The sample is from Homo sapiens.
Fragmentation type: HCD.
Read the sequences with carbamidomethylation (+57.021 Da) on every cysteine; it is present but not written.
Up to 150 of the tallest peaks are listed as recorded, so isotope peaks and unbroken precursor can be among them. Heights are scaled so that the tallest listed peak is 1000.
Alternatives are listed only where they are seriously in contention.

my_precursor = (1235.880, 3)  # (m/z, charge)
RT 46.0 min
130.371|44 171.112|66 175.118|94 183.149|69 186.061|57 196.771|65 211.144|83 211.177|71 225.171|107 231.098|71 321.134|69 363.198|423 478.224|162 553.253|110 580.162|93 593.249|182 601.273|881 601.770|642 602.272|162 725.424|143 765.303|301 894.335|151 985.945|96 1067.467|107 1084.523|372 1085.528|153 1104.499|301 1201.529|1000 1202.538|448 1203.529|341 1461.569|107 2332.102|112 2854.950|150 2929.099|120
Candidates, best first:
1) [+42.0106]-KLGLGTDEDDPTADDTSAAVTEEMPPLEGDDDTSR (probable)
Protein match: Putative heat shock protein HSP 90-alpha A4 (HSP90AA4P, Q58FG1)
Protein's organism: Homo sapiens
Assignments:
  1201.529 y11
  601.273 y11++
  601.770 y11++ isotope
  1202.538 y11 isotope
  363.198 y3
  765.303 y7
  593.249 y5
  478.224 y4
  602.272 y11++ 2nd isotope
  894.335 y8
  175.118 y1
  211.144 internal-PL
  231.098 internal-TE
  183.149 internal-PL-CO
  171.112 b1